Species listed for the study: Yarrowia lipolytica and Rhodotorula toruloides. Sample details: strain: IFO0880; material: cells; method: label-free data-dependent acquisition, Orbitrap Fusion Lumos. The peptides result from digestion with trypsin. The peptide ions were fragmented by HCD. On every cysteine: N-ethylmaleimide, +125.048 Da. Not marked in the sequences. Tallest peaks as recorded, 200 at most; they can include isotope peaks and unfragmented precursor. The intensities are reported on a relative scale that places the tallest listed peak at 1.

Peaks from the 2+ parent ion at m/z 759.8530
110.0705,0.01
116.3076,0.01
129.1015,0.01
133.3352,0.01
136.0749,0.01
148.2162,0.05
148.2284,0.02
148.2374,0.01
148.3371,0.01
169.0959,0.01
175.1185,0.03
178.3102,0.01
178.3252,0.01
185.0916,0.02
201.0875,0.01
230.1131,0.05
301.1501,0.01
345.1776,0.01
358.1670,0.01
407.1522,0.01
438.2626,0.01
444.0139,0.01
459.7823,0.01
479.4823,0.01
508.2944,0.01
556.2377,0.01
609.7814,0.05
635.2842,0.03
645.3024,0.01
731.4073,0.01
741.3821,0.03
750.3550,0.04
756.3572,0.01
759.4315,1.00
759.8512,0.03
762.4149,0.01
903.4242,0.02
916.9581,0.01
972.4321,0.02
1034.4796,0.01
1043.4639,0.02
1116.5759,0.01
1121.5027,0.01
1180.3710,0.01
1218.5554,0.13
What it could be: {"SAAAPSMFSLEHDR": "99%"}
Theoretical neutral mass: 1517.6933 Da
Precursor mass error: -1.2 ppm
Matched intensity: 22%
Peptide ends: one end was not made by the enzyme
Order not shown by the fragments: S1-A3, S9-D13
Assignments: [(1218.5554, "y10"), (230.1131, "b3"), (609.7814, "y10++"), (759.8512, "parent++"), (175.1185, "y1"), (185.0916, "int PS"), (903.4242, "y7"), (756.3572, "y6"), (1121.5027, "y9"), (645.3024, "y11++"), (1034.4796, "y8"), (301.1501, "b4"), (110.0705, "imm H"), (169.0959, "int AP")]